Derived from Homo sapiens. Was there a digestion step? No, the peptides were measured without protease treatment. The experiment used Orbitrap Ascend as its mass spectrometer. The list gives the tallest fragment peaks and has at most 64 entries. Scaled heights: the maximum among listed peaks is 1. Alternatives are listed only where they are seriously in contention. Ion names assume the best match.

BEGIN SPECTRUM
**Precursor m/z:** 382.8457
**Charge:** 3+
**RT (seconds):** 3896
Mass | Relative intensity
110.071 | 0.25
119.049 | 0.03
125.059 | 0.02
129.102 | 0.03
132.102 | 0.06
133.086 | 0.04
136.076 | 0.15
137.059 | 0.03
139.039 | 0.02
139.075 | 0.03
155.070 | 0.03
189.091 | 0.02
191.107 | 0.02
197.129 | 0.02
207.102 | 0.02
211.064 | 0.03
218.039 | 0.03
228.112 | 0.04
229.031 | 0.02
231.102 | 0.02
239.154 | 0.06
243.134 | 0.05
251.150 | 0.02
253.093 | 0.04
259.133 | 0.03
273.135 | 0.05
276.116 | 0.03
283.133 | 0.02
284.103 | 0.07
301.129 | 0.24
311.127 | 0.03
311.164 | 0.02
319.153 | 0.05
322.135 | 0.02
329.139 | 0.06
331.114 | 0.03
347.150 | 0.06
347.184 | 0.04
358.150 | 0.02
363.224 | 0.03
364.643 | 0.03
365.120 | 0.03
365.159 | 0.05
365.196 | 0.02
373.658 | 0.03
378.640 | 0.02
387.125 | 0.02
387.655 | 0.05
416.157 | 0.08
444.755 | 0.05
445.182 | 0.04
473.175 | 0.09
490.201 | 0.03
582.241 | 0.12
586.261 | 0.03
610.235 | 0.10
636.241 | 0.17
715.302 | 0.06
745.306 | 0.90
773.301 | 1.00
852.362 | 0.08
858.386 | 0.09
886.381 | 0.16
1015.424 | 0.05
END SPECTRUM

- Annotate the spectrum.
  {"132.102": "y1+", "301.129": "b2+", "416.157": "b3+", "636.241": "b5+", "773.301": "b6+", "886.381": "b7+", "1015.424": "b8+", "243.134": "y2-H2O+", "273.135": "a2+", "745.306": "a6+", "858.386": "a7+", "251.150": "internal-HL", "253.093": "internal-HD", "358.150": "internal-YGH", "473.175": "internal-HDYG", "110.071": "imm H", "136.076": "imm Y"}

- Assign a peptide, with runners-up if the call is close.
  YHDYGHLEL
Assignment confidence: firm